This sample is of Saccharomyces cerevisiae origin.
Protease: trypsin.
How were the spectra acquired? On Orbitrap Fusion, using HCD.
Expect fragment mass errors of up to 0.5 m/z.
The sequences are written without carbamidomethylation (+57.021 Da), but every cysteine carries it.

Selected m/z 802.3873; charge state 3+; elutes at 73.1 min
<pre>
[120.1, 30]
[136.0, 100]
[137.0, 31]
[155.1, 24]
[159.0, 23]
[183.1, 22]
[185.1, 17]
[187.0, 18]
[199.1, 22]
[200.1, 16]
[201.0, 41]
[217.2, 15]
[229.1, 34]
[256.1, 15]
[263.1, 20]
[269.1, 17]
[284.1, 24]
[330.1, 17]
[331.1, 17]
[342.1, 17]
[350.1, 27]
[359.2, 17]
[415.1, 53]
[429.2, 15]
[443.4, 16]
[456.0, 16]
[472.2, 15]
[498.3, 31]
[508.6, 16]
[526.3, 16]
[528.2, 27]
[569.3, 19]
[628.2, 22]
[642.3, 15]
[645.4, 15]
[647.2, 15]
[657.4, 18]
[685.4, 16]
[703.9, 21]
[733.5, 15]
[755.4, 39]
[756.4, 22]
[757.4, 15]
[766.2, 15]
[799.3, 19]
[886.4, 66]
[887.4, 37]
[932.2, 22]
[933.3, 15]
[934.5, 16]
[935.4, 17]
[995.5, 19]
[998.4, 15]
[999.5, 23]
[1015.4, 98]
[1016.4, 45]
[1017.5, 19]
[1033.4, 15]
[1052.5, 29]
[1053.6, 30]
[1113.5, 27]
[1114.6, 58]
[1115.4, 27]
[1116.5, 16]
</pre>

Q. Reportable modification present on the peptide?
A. Yes - a heavy SILAC label on R1 and a heavy SILAC label on K19.

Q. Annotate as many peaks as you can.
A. 155.1 is y1 +K(+8.01), 284.1 is y2 +E, 415.1 is y3 +M, 528.2 is y4 +I, 755.4 is y6 +NI, 999.5 is y8 +LM, 1114.6 is y9 +D, 628.2 is b5, 1015.4 is b8 +EEE, 703.9 is b11(2+) +YID, 1052.5 is b17-H2O(2+), 886.4 is y7 or b7, 120.1 is imm F, 136.0 is imm Y, 756.4 is y6 iso1, 1016.4 is b8 iso1, 1115.4 is y9 iso1

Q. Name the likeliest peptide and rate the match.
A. R(+10.01)QAFDEEEYIDLMNIIMEK(+8.01) [very high]